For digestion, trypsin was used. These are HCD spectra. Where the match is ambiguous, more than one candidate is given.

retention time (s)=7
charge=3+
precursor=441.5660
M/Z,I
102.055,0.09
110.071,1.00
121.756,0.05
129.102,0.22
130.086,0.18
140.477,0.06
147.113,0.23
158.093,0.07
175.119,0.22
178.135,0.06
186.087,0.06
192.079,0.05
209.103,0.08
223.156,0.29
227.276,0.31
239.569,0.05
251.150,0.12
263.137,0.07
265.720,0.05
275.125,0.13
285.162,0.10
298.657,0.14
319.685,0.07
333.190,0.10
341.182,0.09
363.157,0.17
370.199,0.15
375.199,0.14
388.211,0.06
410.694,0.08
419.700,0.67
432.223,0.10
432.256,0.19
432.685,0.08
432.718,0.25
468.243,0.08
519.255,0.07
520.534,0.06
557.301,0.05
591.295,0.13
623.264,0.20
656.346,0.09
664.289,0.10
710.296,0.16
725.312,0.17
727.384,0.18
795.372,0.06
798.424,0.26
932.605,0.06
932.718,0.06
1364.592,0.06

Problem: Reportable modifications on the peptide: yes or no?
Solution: None.

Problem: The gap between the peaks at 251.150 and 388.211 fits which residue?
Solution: The two peaks differ by 137.061; this matches histidine (H), residue mass 137.059.

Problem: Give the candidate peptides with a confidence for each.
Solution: HIHHAASHVTGR (99%)

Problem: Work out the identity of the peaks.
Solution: {"175.119": "y1", "333.190": "y3", "432.256": "y4", "285.162": "y5 2+", "656.346": "y6", "727.384": "y7", "798.424": "y8", "468.243": "y9 2+", "251.150": "b2", "388.211": "b3", "263.137": "b4 2+", "298.657": "b5 2+", "158.093": "y1-NH3", "370.199": "b3-H2O", "223.156": "a2", "209.103": "int. HA", "275.125": "int. HH", "110.071": "imm(H)"}

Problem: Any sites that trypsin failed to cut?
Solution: No site was missed.